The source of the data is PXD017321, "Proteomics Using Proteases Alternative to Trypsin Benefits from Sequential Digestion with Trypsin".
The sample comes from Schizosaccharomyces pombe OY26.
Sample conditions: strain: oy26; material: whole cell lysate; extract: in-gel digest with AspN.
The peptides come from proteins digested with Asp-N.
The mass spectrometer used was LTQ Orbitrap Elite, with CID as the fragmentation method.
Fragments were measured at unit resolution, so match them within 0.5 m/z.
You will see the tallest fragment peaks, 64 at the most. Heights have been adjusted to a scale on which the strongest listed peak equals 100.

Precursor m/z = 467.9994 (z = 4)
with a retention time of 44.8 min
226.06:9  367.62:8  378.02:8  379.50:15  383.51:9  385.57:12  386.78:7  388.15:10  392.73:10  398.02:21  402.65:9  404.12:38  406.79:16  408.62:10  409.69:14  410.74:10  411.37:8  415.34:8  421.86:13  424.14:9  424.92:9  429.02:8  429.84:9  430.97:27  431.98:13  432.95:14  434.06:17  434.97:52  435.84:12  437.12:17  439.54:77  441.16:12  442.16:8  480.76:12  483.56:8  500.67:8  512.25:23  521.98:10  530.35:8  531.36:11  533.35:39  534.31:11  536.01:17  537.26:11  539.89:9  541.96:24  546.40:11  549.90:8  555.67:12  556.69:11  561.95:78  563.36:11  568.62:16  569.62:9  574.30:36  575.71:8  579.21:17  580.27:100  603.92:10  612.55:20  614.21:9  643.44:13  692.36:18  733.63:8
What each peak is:
533.35 → y4
733.63 → y6 +SL
480.76 → y8++ +IN
561.95 → y14+++
643.44 → b6
612.55 → b11++
574.30 → b15+++
226.06 → b3-H2O
534.31 → y4 13C
Rank 1: DAGKRDEHINSLVRKM, secure, 99%
Molecular formula: C77H133N27O25S
Theoretical neutral mass: 1867.9687 Da
Precursor mass error: -0.1 ppm
Matched intensity: 21%
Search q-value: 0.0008
From protein: Large ribosomal subunit protein uL30C (rpl701, O60143)
Protein positions: 235-250
Neutral mass: 1867.968 Da
Specificity: one end was not made by the enzyme